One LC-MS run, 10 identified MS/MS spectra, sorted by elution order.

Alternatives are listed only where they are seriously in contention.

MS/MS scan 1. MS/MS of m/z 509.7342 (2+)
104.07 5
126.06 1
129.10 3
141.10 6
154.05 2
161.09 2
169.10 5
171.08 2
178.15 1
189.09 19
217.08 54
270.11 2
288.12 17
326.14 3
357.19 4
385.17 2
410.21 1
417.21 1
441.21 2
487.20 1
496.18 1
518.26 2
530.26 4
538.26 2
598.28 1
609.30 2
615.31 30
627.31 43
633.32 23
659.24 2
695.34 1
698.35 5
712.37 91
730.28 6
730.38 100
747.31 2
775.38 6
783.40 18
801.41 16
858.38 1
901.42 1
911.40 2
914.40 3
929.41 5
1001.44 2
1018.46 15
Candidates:
1) NEHDYAKAA (0.90)
Share of listed intensity explained: 8%; Cleavages seen: 6 of 8; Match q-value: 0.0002; Observed mass: 1017.454 Da
Explained peaks:
161.09,y2+
775.38,y7+
496.18,b4+
659.24,b5+
730.28,b6+
858.38,b7+
929.41,b8+
911.40,b8-H2O+
901.42,a8+
1018.46,p+

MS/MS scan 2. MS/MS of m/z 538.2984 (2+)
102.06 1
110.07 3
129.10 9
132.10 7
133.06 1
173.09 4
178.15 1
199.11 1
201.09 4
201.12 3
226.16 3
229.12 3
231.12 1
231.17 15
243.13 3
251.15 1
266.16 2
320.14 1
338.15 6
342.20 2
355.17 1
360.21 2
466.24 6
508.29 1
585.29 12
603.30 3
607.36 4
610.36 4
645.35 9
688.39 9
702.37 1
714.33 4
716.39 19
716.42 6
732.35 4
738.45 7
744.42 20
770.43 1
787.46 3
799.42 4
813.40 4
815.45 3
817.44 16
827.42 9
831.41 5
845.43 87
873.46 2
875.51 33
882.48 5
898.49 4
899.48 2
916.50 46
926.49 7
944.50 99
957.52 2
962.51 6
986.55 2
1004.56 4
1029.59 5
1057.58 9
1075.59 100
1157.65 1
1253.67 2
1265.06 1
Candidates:
1) AEHKHIEVI (0.99)
Share of listed intensity explained: 80%; Cleavages seen: 8 of 8; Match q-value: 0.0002; Observed mass: 1074.582 Da
Explained peaks:
132.10,y1+
231.17,y2+
360.21,y3+
610.36,y5+
738.45,y6+
875.51,y7+
1004.56,y8+
201.09,b2+
338.15,b3+
466.24,b4+
603.30,b5+
716.39,b6+
845.43,b7+
944.50,b8+
342.20,y3-H2O+
986.55,y8-H2O+
320.14,b3-H2O+
585.29,b5-H2O+
827.42,b7-H2O+
926.49,b8-H2O+
173.09,a2+
688.39,a6+
817.44,a7+
916.50,a8+
1075.59,p+
201.12,EV-CO internal
229.12,EV internal
243.13,IE internal
251.15,HI internal
266.16,HK internal
508.29,KHIE internal
102.06,Imm-E
110.07,Imm-H

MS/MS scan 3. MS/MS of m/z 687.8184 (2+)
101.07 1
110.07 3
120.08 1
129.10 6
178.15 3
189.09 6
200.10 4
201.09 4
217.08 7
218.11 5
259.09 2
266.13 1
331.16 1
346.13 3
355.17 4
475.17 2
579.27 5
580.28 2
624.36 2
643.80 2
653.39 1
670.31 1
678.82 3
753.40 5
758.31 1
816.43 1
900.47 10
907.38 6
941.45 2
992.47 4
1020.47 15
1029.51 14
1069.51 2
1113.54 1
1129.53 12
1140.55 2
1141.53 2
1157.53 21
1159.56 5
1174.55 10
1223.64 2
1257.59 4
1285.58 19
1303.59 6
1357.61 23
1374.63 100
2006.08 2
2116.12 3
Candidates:
1) SEEEFERIHQA (0.99)
Share of listed intensity explained: 78%; Cleavages seen: 9 of 10; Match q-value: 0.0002; Observed mass: 1373.622 Da
Explained peaks:
218.11,y2+
355.17,y3+
624.36,y5+
753.40,y6+
900.47,y7+
1029.51,y8+
217.08,b2+
346.13,b3+
475.17,b4+
907.38,b7+
1020.47,b8+
1157.53,b9+
579.27,b9++
1285.58,b10+
200.10,y2-H2O+
201.09,y2-NH3+
1140.55,y9-H2O+
1141.53,y9-NH3+
189.09,a2+
992.47,a8+
1129.53,a9+
1257.59,a10+
678.82,p-H2O++
1374.63,p+
259.09,EE internal
266.13,HQ internal
101.07,Imm-Q
110.07,Imm-H
120.08,Imm-F

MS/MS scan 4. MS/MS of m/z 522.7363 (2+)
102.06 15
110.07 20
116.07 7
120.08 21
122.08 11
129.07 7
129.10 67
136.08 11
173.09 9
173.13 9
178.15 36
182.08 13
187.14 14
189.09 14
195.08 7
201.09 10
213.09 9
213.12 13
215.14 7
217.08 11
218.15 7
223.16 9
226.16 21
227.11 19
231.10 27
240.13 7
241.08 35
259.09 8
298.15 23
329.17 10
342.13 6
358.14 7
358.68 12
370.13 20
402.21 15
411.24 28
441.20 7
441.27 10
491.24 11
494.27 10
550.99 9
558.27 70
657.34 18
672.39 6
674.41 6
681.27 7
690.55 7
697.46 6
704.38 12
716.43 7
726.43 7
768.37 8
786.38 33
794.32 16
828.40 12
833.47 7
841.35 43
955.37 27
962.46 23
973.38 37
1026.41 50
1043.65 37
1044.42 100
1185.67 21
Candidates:
1) EEEVM[Oxidation]IAHA (0.99)
Share of listed intensity explained: 29%; Cleavages seen: 6 of 8; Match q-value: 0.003; Observed mass: 1043.458 Da
Explained peaks:
227.11,y2+
298.15,y3+
411.24,y4+
558.27,y5+
657.34,y6+
329.17,y6++
786.38,y7+
259.09,b2+
494.27,y5-CH4SO+
768.37,y7-H2O+
241.08,b2-H2O+
370.13,b3-H2O+
102.06,a1+
231.10,a2+
110.07,Imm-H

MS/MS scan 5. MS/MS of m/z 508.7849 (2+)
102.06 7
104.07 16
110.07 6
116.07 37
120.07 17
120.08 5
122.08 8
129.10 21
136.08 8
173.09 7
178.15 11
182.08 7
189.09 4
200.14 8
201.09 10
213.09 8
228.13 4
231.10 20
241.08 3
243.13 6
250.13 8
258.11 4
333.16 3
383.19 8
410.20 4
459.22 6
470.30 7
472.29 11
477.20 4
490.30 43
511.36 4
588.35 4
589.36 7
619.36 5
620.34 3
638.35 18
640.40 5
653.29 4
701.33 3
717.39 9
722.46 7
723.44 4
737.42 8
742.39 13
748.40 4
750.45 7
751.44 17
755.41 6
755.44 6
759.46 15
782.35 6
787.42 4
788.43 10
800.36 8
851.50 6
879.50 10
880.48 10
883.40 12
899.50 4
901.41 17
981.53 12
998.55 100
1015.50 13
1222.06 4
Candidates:
1) QEGIKVLET (0.90)
Share of listed intensity explained: 22%; Cleavages seen: 3 of 8; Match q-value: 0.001; Observed mass: 1015.555 Da
Explained peaks:
120.07,y1+
589.36,y5+
759.46,y7+
258.11,b2+
102.06,y1-H2O+
231.10,y2-H2O+
241.08,b2-NH3+
410.20,b4-H2O+
638.35,b6-NH3+
750.45,b7-H2O+
751.44,b7-NH3+
879.50,b8-H2O+
880.48,b8-NH3+
470.30,KVLE internal

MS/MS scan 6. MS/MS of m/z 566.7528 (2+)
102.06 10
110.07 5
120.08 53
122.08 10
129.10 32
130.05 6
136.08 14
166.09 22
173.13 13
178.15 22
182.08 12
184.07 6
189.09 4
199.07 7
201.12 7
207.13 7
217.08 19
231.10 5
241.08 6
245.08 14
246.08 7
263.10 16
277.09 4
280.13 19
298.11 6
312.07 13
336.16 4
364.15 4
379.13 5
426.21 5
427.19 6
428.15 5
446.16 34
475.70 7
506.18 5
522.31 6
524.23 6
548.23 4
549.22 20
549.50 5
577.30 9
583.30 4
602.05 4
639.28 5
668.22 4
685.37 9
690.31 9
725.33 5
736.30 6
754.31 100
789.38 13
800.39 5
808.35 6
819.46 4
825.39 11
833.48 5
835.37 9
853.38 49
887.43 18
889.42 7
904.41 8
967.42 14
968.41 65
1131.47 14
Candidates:
1) M[Oxidation]EKSFDVNF (0.99)
Share of listed intensity explained: 42%; Cleavages seen: 5 of 8; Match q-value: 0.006; Observed mass: 1131.491 Da
Explained peaks:
166.09,y1+
280.13,y2+
277.09,b2+
639.28,b5+
754.31,b6+
853.38,b7+
427.19,b7++
967.42,b8+
263.10,y2-NH3+
690.31,b6-CH4SO+
736.30,b6-H2O+
789.38,b7-CH4SO+
835.37,b7-H2O+
475.70,b8-NH3++
825.39,a7+
102.06,Imm-E
120.08,Imm-F

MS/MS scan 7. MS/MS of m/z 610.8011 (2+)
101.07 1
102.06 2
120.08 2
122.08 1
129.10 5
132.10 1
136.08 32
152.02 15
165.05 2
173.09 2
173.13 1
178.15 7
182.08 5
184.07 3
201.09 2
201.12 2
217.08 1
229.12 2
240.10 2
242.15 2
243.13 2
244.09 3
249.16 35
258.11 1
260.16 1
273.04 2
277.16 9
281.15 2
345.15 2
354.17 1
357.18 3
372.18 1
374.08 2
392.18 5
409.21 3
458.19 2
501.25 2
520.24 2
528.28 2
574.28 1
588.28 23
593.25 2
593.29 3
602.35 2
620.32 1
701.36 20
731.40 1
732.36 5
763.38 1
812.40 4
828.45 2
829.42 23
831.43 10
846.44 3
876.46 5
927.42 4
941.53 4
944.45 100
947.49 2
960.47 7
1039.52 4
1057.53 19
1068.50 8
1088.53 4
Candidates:
1) YLDQISRYY (0.99)
Share of listed intensity explained: 72%; Cleavages seen: 8 of 8; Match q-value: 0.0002; Observed mass: 1219.588 Da
Explained peaks:
182.08,y1+
345.15,y2+
501.25,y3+
588.28,y4+
701.36,y5+
829.42,y6+
944.45,y7+
1057.53,y8+
277.16,b2+
392.18,b3+
520.24,b4+
876.46,b7+
1039.52,b8+
812.40,y6-NH3+
927.42,y7-NH3+
249.16,a2+
173.13,IS-CO internal
201.12,IS internal
229.12,LD internal
242.15,QI internal
244.09,DQ internal
357.18,LDQ internal
101.07,Imm-Q
136.08,Imm-Y

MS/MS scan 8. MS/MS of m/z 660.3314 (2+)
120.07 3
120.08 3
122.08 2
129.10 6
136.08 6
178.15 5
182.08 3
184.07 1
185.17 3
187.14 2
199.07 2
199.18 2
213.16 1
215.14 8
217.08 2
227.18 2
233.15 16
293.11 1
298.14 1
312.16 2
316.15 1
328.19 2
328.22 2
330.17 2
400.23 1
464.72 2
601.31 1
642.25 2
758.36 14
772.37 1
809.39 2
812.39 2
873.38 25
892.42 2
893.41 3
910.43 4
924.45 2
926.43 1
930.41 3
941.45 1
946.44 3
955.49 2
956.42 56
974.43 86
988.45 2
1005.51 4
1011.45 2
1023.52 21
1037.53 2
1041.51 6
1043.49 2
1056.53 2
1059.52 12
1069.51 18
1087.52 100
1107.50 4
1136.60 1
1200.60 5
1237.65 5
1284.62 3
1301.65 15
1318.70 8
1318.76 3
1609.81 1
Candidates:
1) KM[Oxidation]YGYVDTLLT (0.99)
Share of listed intensity explained: 78%; Cleavages seen: 5 of 10; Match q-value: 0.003; Observed mass: 1318.648 Da
Explained peaks:
120.07,y1+
233.15,y2+
758.36,b6+
873.38,b7+
974.43,b8+
1087.52,b9+
1200.60,b10+
215.14,y2-H2O+
328.22,y3-H2O+
809.39,b7-CH4SO+
910.43,b8-CH4SO+
956.42,b8-H2O+
1023.52,b9-CH4SO+
1069.51,b9-H2O+
1136.60,b10-CH4SO+
946.44,a8+
1059.52,a9+
199.07,DT-H2O internal
199.18,LL-CO internal
217.08,DT internal
227.18,LL internal
298.14,VDT-H2O internal
312.16,DTL-H2O internal
316.15,VDT internal
330.17,DTL internal
136.08,Imm-Y

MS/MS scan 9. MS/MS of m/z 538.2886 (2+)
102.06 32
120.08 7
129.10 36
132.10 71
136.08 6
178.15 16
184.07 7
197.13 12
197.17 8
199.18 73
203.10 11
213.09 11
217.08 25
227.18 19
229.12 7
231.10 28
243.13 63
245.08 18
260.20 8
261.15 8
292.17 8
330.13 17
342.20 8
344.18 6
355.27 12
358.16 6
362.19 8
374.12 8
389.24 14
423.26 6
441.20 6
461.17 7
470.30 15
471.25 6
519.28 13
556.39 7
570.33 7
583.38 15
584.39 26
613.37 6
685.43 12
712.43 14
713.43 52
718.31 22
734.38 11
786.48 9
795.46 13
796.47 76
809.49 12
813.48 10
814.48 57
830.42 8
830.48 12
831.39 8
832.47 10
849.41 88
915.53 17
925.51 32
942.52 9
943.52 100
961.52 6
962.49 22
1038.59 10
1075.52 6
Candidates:
1) IIDDVMKEL (0.99)
Share of listed intensity explained: 34%; Cleavages seen: 6 of 8; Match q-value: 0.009; Observed mass: 1074.563 Da
Explained peaks:
132.10,y1+
261.15,y2+
389.24,y3+
734.38,y6+
849.41,y7+
962.49,y8+
227.18,b2+
342.20,b3+
243.13,y2-H2O+
831.39,y7-H2O+
199.18,a2+
330.13,DDV internal
461.17,DDVM internal
102.06,Imm-E

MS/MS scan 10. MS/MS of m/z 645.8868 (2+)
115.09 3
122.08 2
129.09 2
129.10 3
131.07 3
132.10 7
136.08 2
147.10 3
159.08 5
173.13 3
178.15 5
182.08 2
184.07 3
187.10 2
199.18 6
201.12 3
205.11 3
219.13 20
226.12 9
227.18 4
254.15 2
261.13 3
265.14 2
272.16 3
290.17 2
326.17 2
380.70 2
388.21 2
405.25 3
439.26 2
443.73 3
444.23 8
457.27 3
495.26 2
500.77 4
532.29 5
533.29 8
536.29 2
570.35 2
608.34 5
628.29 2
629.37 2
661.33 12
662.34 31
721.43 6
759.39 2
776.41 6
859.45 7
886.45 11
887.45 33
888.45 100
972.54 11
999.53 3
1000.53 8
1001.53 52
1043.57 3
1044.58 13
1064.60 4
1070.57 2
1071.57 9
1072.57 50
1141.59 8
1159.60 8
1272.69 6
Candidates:
1) LLETIILGKQY (0.90)
Share of listed intensity explained: 7%; Cleavages seen: 6 of 10; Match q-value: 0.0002; Observed mass: 1289.759 Da
Explained peaks:
182.08,y1+
495.26,y4+
608.34,y5+
721.43,y6+
1064.60,y9+
227.18,b2+
457.27,b4+
570.35,b5+
439.26,b4-H2O+
199.18,a2+
136.08,Imm-Y

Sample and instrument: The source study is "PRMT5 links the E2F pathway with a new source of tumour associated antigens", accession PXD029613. The sample was taken from Homo sapiens. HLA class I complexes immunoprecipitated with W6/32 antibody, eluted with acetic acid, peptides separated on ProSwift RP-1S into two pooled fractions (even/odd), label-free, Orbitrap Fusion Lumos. The sample: strain: HCT116; material: colon cancer cells. Digestion protocol: none (no protease). Which instrument? Orbitrap Fusion Lumos.